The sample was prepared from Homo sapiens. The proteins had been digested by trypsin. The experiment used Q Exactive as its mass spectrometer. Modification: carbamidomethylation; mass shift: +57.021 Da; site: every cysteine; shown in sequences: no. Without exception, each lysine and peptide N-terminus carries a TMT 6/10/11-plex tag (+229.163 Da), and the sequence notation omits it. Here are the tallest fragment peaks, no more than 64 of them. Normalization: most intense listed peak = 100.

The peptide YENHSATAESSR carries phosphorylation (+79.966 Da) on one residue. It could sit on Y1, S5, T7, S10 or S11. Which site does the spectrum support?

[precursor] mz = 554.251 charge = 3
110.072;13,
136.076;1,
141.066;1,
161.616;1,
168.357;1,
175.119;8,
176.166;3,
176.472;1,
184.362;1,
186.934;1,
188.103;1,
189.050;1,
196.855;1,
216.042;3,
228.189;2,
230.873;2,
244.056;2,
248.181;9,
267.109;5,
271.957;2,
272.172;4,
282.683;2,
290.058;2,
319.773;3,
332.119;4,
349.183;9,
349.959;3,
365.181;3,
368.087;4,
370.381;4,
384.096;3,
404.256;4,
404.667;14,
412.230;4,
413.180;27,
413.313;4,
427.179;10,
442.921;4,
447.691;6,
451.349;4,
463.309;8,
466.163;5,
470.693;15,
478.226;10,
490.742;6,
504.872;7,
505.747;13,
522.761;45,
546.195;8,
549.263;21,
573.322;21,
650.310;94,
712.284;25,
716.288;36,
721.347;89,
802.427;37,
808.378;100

The modified site is Y1, giving Y[Phospho]ENHSATAESSR. Putting the modification on Y1 matches b4^2+ at 427.179, b3 at 716.288 and y8 at 808.378; putting it on S5 does not. Ion(s) y6 at 650.310, y7 at 721.347 and y8 at 808.378: match for Y1, no match for T7. Modification at Y1 explains y6 at 650.310, y7 at 721.347 and y8 at 808.378; modification at S10 does not.

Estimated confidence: highly likely, 90%
Annotation: 110.072 (Imm-H), 136.076 (Imm-Y), 175.119 (y1), 216.042 (Imm-Y(ph)), 349.183 (y3), 427.179 (b4^2+), 470.693 (b5^2+), 478.226 (y4), 549.263 (y5), 650.310 (y6), 716.288 (b3), 721.347 (y7), 808.378 (y8)